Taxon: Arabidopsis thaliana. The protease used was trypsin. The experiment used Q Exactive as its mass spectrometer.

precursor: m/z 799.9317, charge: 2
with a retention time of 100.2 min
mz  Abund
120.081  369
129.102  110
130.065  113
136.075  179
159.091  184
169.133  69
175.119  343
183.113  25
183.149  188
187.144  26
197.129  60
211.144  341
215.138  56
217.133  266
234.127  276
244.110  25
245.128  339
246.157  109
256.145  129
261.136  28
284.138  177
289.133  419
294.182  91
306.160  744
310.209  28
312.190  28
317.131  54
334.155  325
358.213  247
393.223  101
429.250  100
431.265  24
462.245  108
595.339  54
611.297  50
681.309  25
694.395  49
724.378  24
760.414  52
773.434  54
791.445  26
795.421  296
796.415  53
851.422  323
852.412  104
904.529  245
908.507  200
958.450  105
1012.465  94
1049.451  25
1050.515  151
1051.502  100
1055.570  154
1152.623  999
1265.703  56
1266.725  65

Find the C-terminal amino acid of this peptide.
R (arginine).

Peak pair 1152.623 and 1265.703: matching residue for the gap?
Delta = 113.080; match: leucine or isoleucine (L/I) (residue mass 113.084).

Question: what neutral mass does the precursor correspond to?
1597.849 Da, i.e. (m/z − 1.00728) × 2.

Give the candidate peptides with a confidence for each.
WFLPFIALC[+57.0215]YLR
Certainty: firm

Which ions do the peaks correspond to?
| m/z | ion |
|---|---|
| 175.12 | y1 +R |
| 611.30 | y4 +C[+57.0215]YL |
| 724.38 | y5 +L |
| 795.42 | y6 +A |
| 908.51 | y7 +I |
| 1055.57 | y8 +F |
| 1152.62 | y9 +P |
| 1265.70 | y10 +L |
| 334.16 | b2 +WF |
| 306.16 | a2 |
| 183.15 | internal LP-CO |
| 211.14 | internal LP |
| 217.13 | internal PF-CO |
| 245.13 | internal PF |
| 358.21 | internal FLP |
| 429.25 | internal PFIA |
| 120.08 | immonium F |
| 136.08 | immonium Y |
| 159.09 | immonium W |

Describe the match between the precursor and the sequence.
The calculated m/z comes out at 799.9312, for an error of +0.6 ppm.

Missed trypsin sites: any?
No site was missed.

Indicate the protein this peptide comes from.
Alpha-1,2-mannosyltransferase ALG9 (ALG9, Q9FZ49), residues 46 to 57; the same sequence is also encoded elsewhere (other genes: 2).